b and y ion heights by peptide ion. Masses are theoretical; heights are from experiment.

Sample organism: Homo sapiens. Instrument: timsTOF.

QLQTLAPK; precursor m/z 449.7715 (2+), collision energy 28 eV
244.166 58 y2
315.203 37 y3
428.287 29 y4
471.256 25 b4
529.334 100 y5
657.393 13 y6
770.477 48 y7

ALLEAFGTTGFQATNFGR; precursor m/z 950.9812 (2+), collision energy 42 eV
298.213 74 b3
379.209 38 y3
427.255 31 b4
493.252 39 y4
498.292 28 b5
594.299 80 y5
645.361 56 b6
665.337 39 y6
702.382 29 b7
793.395 54 y7
803.430 64 b8
904.477 20 b9
940.464 25 y8
961.499 20 b10
997.485 100 y9
1098.533 48 y10
1108.567 32 b11
1199.580 24 y11
1236.626 20 b12
1256.602 98 y12
1307.663 26 b13
1403.670 25 y13
1408.711 31 b14
1474.707 29 y14
1603.750 15 y15
1669.822 59 b16

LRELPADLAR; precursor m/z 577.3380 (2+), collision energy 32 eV
270.192 65 b2
359.240 65 y3
399.235 53 b3
474.267 27 y4
512.319 77 b4
609.372 47 b5
642.357 54 y6
680.409 37 b6
755.441 100 y7
795.436 42 b7
884.484 53 y8
908.520 50 b8
979.557 65 b9

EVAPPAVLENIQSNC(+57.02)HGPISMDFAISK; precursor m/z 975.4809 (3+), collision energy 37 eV
229.118 68 b2
300.155 46 b3
397.208 48 b4
418.266 33 y4
494.261 30 b5
565.298 54 b6
565.334 42 y5
664.366 37 b7
896.411 90 y16^2
898.434 67 y8
906.493 55 b9
957.462 43 b18^2
1014.004 60 b19^2
1020.536 27 b10
1074.496 49 y19^2
1131.038 100 y20^2
1165.592 31 y11
1180.554 95 b22^2
1180.572 53 y21^2
1216.091 33 y22^2
1264.617 30 y23^2
1289.607 46 b24^2
1313.144 100 y24^2
1348.662 51 y25^2
1348.711 51 b13

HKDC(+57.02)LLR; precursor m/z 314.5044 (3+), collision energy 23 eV
266.161 38 b2
288.203 100 y2
381.188 80 b3
401.287 55 y3
541.219 45 b4
561.318 37 y4
654.303 19 b5
676.345 53 y5

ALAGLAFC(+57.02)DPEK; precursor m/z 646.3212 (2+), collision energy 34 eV
256.166 100 b3
313.187 95 b4
373.208 27 y3
426.271 43 b5
648.266 54 y5
795.334 55 y6
866.371 53 y7
979.455 70 y8
1036.477 79 y9
1107.514 43 y10

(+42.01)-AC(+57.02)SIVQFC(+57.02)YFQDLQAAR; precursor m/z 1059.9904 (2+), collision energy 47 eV
317.193 76 y3
361.118 100 b3
445.252 79 y4
474.202 86 b4
573.270 71 b5
673.363 48 y6
701.329 58 b6
801.421 30 y7
848.397 100 b7
948.490 56 y8
1008.428 46 b8
1111.553 92 y9
1271.584 40 y10
1418.652 45 y11
1546.711 30 y12

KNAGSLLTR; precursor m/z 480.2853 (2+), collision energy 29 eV
276.167 11 y2
371.204 4 b4
389.251 11 y3
502.335 11 y4
571.320 13 b6
589.367 11 y5
646.388 44 y6
684.404 12 b7
717.425 100 y7
785.452 12 b8
831.468 40 y8

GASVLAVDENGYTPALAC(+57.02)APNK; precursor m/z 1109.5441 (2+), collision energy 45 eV
428.250 64 b5
429.246 40 y4
499.287 62 b6
589.276 69 y5
598.356 51 b7
660.313 45 y6
941.487 31 y9
1013.490 42 b11
1042.535 64 y10
1176.553 38 b12
1277.601 100 b13
1376.663 26 y13

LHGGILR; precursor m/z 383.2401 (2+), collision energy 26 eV
251.150 28 b2
288.203 18 y2
365.193 29 b4
478.277 23 b5
591.361 55 b6
652.389 100 y6

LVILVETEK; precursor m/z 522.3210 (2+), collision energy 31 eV
213.160 25 b2
276.155 6 y2
326.244 37 b3
377.203 20 y3
439.328 13 b4
506.246 19 y4
538.396 12 b5
605.314 46 y5
718.398 80 y6
831.482 100 y7
930.551 30 y8

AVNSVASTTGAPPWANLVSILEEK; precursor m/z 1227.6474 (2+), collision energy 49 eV
471.256 100 b5
518.282 34 y4
542.293 61 b6
631.366 47 y5
730.373 94 b8
831.421 44 b9
888.442 20 b10
959.479 40 b11
1495.816 46 y13
1566.853 77 y14

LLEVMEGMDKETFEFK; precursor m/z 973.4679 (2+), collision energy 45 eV
294.181 48 y2
455.286 39 b4
586.327 40 b5
671.340 100 y5
715.370 22 b6
772.391 42 b7
1231.566 37 y10
1652.755 34 b14

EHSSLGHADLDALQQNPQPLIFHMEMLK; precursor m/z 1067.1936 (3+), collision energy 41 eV
611.278 25 b6
617.278 41 b12^2
629.838 100 y10^2
742.394 45 y12^2
799.415 54 y13^2
858.900 58 b16^2
935.448 84 y7
971.456 55 b18^2
1162.512 43 b11
1206.601 79 b22^2
1258.669 63 y10
1323.662 41 y23^2
1346.634 71 b13
1423.720 84 y25^2
1467.236 63 y26^2